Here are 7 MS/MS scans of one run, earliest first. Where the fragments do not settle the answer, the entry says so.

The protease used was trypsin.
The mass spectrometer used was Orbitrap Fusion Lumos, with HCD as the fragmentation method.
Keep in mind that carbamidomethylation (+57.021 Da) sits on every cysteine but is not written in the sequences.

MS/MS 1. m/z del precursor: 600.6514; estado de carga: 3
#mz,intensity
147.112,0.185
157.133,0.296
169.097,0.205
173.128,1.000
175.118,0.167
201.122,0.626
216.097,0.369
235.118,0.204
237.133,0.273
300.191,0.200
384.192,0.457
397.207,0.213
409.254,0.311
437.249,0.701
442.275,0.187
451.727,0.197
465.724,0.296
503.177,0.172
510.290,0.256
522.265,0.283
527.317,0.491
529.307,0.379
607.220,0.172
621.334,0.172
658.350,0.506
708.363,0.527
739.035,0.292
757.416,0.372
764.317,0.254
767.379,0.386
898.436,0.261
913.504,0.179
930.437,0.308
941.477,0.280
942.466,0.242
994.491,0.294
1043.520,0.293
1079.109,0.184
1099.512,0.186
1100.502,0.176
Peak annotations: no ion series assigned
Call: unidentified

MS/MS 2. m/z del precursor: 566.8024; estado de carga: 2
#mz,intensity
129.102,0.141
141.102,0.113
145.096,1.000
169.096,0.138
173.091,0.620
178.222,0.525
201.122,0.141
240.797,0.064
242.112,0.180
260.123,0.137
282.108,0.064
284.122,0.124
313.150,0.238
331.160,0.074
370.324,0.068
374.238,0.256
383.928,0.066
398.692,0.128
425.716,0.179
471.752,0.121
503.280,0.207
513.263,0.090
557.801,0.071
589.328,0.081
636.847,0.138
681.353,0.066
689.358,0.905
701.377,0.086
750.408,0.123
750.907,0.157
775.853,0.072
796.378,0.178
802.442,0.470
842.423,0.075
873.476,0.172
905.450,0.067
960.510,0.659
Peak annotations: [(374.24, "y4"), (503.28, "y5"), (689.36, "y6"), (802.44, "y7"), (873.48, "y8"), (960.51, "y9"), (173.09, "b2"), (260.12, "b3"), (331.16, "b4"), (129.10, "y1-H2O"), (471.75, "y9-H2O^2+"), (242.11, "b3-H2O"), (313.15, "b4-H2O"), (145.10, "a2"), (557.80, "precursor-H2O^2+")]
Call: TASAIWQ(deam)GGLK (very high, 99%)
Bond coverage: 6 of 10; Order not shown by the fragments: T1-A2, G8-K11

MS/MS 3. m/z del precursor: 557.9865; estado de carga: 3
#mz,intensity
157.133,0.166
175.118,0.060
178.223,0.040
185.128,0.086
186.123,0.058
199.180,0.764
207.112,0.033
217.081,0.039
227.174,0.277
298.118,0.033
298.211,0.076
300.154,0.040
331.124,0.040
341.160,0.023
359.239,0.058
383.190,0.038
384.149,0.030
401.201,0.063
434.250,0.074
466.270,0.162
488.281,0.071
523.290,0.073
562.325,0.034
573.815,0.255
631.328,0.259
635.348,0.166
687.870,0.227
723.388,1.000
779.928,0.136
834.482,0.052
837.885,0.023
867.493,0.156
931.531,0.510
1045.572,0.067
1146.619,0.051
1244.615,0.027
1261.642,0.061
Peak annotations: [(175.12, "y1"), (359.24, "y3"), (488.28, "y4"), (635.35, "y5"), (834.48, "y7"), (931.53, "y8"), (466.27, "y8^2+"), (1045.57, "y9"), (523.29, "y9^2+"), (1146.62, "y10"), (573.82, "y10^2+"), (1261.64, "y11"), (631.33, "y11^2+"), (687.87, "y12^2+"), (723.39, "y13^2+"), (779.93, "y14^2+"), (227.17, "b2"), (298.21, "b3"), (1244.62, "y11-NH3"), (199.18, "a2"), (157.13, "int. IA-CO"), (185.13, "int. IA"), (217.08, "int. DT"), (300.15, "int. AID"), (331.12, "int. DTN"), (401.20, "int. AIDT")]
Call: IIAIDTNPAKFEIAR (moderate, 75%)

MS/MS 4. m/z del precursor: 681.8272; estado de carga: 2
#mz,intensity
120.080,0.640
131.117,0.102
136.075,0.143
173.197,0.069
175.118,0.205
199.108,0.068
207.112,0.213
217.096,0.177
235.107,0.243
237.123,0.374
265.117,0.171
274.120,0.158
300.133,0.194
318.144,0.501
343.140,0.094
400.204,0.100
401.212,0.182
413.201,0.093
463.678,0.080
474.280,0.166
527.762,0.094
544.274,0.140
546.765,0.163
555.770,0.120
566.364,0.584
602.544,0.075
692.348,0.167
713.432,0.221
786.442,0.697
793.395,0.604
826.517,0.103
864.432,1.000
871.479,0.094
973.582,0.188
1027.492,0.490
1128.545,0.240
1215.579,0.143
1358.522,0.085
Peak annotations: [(175.12, "y1"), (474.28, "y3"), (692.35, "y4"), (793.40, "y5"), (864.43, "y6"), (1027.49, "y7"), (1128.55, "y8"), (1215.58, "y9"), (235.11, "b2"), (555.77, "y8-H2O^2+"), (217.10, "b2-H2O"), (318.14, "b3-H2O"), (207.11, "a2"), (237.12, "int. TY-CO"), (265.12, "int. TY"), (120.08, "immonium F"), (136.08, "immonium Y")]
Call: FSTYATW(diox)WIR (high, 85%)
Bond coverage: 8 of 9; Order not shown by the fragments: W8-I9

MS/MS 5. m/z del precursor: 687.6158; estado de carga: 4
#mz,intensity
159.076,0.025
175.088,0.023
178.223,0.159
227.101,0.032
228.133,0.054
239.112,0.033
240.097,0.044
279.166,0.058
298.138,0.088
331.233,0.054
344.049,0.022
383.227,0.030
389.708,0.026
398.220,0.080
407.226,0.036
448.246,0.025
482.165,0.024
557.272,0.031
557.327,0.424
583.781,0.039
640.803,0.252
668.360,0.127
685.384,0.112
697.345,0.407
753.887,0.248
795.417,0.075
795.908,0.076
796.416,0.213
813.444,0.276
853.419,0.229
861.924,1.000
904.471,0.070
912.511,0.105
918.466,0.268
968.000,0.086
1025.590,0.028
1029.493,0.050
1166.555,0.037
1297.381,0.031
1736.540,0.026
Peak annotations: no ion series assigned
Call: unassigned

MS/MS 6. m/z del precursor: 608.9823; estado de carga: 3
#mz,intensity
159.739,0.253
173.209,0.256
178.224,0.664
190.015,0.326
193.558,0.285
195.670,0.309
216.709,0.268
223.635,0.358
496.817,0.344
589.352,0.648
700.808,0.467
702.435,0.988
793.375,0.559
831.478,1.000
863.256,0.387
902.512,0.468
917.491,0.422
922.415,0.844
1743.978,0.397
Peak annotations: [(589.35, "y5"), (702.44, "y6"), (831.48, "y7"), (902.51, "y8"), (793.38, "b7"), (922.42, "b8")]
Call: KTSLESM(ox)EAEIESLLK at M+1 (high, 90%)
Bond coverage: 5 of 15; Order not shown by the fragments: K1-M7, E12-K16

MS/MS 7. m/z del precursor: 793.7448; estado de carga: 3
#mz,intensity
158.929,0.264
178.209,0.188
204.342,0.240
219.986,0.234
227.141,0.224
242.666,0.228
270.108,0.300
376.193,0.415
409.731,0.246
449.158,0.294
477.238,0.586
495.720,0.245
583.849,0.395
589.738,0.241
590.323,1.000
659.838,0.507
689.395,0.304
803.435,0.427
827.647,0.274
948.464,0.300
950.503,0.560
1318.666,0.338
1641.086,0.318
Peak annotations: [(376.19, "y4"), (477.24, "y5"), (689.40, "y7"), (803.44, "y8"), (950.50, "y9"), (1318.67, "y13"), (659.84, "y13^2+"), (948.46, "b9"), (270.11, "int. PN(deam)G")]
Call: LAEIYTEAGLPN(deam)GVFNVLTGSGR (high, 90%)
Bond coverage: 7 of 22; Order not shown by the fragments: L1-G9, P11-V14, V17-L18, G20-R23